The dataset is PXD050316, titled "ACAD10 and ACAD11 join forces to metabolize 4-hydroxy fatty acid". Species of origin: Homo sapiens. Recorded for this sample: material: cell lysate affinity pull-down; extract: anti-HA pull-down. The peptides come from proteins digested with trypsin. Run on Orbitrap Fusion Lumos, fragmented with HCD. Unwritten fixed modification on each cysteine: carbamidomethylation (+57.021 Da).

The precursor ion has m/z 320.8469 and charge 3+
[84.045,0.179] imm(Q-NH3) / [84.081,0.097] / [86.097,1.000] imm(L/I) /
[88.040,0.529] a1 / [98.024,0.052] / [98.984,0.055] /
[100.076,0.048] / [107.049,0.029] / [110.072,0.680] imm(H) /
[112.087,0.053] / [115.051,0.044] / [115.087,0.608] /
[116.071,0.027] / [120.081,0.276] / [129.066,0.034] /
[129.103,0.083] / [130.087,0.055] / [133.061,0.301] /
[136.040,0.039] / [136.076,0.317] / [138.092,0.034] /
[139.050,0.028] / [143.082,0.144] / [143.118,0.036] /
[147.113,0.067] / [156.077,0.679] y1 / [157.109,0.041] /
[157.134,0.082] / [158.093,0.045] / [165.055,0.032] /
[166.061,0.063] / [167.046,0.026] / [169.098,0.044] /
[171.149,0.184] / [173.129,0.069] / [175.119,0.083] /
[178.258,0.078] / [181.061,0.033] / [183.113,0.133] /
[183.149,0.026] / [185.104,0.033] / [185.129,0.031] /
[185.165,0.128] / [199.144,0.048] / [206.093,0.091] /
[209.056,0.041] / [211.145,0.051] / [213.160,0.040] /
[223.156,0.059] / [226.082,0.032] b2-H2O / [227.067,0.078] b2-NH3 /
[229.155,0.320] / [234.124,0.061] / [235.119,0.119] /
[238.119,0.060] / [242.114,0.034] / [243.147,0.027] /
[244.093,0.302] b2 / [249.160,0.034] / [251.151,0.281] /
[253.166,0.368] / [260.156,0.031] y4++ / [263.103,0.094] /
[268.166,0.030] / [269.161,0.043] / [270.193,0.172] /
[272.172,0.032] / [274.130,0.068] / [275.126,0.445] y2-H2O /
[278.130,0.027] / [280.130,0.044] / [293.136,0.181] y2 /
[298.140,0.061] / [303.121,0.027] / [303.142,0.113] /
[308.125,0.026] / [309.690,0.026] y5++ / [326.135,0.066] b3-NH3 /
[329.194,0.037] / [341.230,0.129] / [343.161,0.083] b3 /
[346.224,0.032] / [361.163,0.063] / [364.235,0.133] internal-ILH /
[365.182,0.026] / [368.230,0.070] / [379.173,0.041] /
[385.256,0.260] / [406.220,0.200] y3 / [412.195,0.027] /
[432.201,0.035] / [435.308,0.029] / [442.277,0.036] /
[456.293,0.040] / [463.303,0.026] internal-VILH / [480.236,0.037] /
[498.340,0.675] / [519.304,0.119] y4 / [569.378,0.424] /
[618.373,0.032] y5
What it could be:
#1 DQVVILHH (confidence 99%)
Mods: none
Formula: C43H69N13O12
Calculated monoisotopic mass: 959.5189 Da
Intensity explained: 38%
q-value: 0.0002
Protein: RNA cytidine acetyltransferase (NAT10, Q9H0A0)
Position in protein: 35-42
Species: Homo sapiens
Neutral mass: 959.519 Da